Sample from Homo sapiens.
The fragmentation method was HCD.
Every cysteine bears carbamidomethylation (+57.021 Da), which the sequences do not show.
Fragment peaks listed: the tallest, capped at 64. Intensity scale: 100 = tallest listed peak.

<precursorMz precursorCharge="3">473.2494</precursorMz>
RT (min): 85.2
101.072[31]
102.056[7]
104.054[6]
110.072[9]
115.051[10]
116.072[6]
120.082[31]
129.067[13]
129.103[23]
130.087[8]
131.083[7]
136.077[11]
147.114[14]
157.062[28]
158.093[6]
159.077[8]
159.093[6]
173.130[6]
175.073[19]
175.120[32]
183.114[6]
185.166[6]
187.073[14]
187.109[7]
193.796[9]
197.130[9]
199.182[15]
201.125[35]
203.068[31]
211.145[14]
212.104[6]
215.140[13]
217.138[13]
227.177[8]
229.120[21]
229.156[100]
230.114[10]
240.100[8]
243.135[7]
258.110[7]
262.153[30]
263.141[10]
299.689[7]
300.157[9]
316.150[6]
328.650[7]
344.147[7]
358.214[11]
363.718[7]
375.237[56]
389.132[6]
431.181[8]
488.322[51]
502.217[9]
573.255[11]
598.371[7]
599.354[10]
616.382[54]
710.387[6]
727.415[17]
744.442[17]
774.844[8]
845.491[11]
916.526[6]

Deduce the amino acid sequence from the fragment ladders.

From precursor m/z 473.2494 and charge 3+, the neutral mass comes to 1416.726 Da.

We read the y series from the C-terminus, starting from water plus a proton (19.018):
y1 175.120: +156.102 = R
y2 262.153: +87.033 = S
y3 375.237: +113.084 = L/I
y4 488.322: +113.085 = L/I
y5 616.382: +128.060 = Q
y6 744.442: +128.060 = Q
y7 845.491: +101.049 = T
y8 916.526: +71.035 = A
Whole peptide (MH+) minus the last y ion: 501.21 = residues not identified by this step

Beginning at a proton (1.007), read the b ions from the N-terminus:
b2 203.068: +202.061 = a gap, perhaps A + M, or D + S
b3 316.150: +113.082 = L/I
b4 431.181: +115.031 = D
b5 502.217: +71.036 = A
b6 573.255: +71.038 = A

That gives {202.061}LDAATQQLLSR; these steps do not settle the rest. Mass does not tell L from I, so L stands for either.

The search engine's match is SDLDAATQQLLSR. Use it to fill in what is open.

202.061 = SD (calculated 202.059)
Calculated mass 1416.721 Da; observed 1416.726 Da.

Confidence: 99%
Fragment annotation:
101.072,imm Q
158.093,y1-NH3
159.077,int DA-CO
173.130,int LS-CO
175.073,a2
175.120,y1
183.114,int LS-H2O
187.073,int DA
199.182,int LL-CO
201.125,int LS
203.068,b2
212.104,int TQ-H2O
227.177,int LL
229.120,int DL
230.114,int TQ
258.110,int DAA
262.153,y2
299.689,y5-H2O(2+)
300.157,int LDA
316.150,b3
344.147,int DLD
358.214,y3-NH3
363.718,y6-H2O(2+)
375.237,y3
431.181,b4
488.322,y4
502.217,b5
573.255,b6
598.371,y5-H2O
599.354,y5-NH3
616.382,y5
727.415,y6-NH3
744.442,y6
845.491,y7
916.526,y8